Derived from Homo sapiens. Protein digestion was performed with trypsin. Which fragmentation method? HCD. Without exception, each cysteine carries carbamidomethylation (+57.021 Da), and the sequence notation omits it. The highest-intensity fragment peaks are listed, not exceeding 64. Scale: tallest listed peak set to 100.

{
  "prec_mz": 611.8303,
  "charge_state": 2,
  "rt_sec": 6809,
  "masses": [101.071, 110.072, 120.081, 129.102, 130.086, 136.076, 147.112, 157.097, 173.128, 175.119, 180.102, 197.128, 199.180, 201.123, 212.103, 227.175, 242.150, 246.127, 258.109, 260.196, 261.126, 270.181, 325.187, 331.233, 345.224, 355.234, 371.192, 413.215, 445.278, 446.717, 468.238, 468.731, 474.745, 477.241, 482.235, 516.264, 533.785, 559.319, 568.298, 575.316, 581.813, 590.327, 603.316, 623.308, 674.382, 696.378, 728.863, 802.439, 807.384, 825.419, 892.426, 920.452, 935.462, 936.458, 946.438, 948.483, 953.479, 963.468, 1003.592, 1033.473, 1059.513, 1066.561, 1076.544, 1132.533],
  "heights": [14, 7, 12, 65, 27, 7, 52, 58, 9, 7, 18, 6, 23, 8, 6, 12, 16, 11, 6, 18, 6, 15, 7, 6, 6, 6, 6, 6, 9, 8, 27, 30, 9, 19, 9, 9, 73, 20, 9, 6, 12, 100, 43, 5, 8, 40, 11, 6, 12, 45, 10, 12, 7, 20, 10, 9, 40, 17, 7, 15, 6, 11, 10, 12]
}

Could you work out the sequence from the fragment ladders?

For the precursor at m/z 611.8303 in charge state 2+, the neutral mass is 1221.646 Da.

y series from the C-terminal end, starting value H2O + H+ (19.018):
y1 147.112: +128.094 = K
y2 260.196: +113.084 = L/I
y3 331.233: +71.037 = A
y4 445.278: +114.045 = N
y5 559.319: +114.041 = N
y6 696.378: +137.059 = H
y7 825.419: +129.041 = E
y8 953.479: +128.060 = Q
y9 1066.561: +113.082 = L/I
Step from the final y ion to the whole peptide (MH+): 156.09 = a gap that could be R, or G + V

b series, read from the N-terminus, starting from a proton (1.007):
b ion 157.097: +156.090 = a gap that could be R, or G + V
b ion 270.181: +113.084 = L/I
b ion 892.426: +622.245 = a gap that this step does not resolve
b ion 963.468: +71.042 = A
b ion 1076.544: +113.076 = L/I
From the end of the b ladder to the whole peptide (MH+, less water): 128.10 = K

What the steps support is <156.090>LQEHNNALK; they leave the rest open. L = Leu or Ile.

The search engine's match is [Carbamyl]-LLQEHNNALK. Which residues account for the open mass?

[Carbamyl]-L weighs 156.090, for the gap of 156.090.
Whole peptide: calculated 1221.647 Da, measured 1221.646.

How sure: secure, 99%
Fragment ions: y1 +K = 147.112, y2 +L = 260.196, y3 +A = 331.233, y4 +N = 445.278, y5 +N = 559.319, y6 +H = 696.378, y7 +E = 825.419, y7++ = 413.215, y8 +Q = 953.479, y8++ = 477.241, y9 +L = 1066.561, y9++ = 533.785, b1 +[Carbamyl]-L = 157.097, b2 +L = 270.181, b7 = 892.426, b7++ = 446.717, b8 +A = 963.468, b8++ = 482.235, b9 +L = 1076.544, y1-NH3 = 130.086, y8-H2O = 935.462, y8-NH3 = 936.458, y8-H2O++ = 468.238, y8-NH3++ = 468.731, b8-NH3 = 946.438, b9-NH3 = 1059.513, a1 = 129.102, p-NH3++ = 603.316, internal-LQ = 242.150, internal-QE = 258.109, internal-LQE = 371.192, imm Q = 101.071, imm H = 110.072